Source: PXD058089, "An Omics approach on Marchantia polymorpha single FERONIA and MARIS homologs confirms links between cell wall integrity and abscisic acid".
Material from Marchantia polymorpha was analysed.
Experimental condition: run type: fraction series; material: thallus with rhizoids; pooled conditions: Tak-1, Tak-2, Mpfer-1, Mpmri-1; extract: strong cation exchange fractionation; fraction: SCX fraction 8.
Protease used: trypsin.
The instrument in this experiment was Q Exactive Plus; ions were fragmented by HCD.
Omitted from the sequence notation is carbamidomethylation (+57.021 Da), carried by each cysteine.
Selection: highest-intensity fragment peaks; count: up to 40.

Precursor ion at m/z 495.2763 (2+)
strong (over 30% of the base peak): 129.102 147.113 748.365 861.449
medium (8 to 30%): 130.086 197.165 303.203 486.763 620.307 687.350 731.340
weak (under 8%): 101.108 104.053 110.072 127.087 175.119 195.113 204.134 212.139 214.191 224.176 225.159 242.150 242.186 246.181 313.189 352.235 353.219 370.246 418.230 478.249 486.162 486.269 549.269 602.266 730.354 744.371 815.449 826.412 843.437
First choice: KLQAMDGVK (prob. 99%)
Modified residues: none
Formula: C42H76N12O13S
Theoretical neutral mass: 988.5376 Da
Precursor mass error: +0.5 ppm
Intensity explained: 92%
Order not fixed by the main ion series: none
Peaks accounted for: {"a1": 101.11, "imm(M)": 104.05, "y1-H2O": 129.10, "y1-NH3": 130.09, "y1": 147.11, "b4-H2O(2+)": 212.14, "a2": 214.19, "b2-H2O": 224.18, "b2-NH3": 225.16, "int LQ": 242.15, "b2": 242.19, "y2": 246.18, "y3": 303.20, "int LQA": 313.19, "b3-H2O": 352.24, "b3-NH3": 353.22, "b3": 370.25, "y4": 418.23, "prec-H2O(2+)": 486.27, "prec-NH3(2+)": 486.76, "y5": 549.27, "y6": 620.31, "b6": 687.35, "y7-H2O": 730.35, "y7-NH3": 731.34, "b7": 744.37, "y7": 748.37, "a8": 815.45, "b8-NH3": 826.41, "b8": 843.44, "y8": 861.45}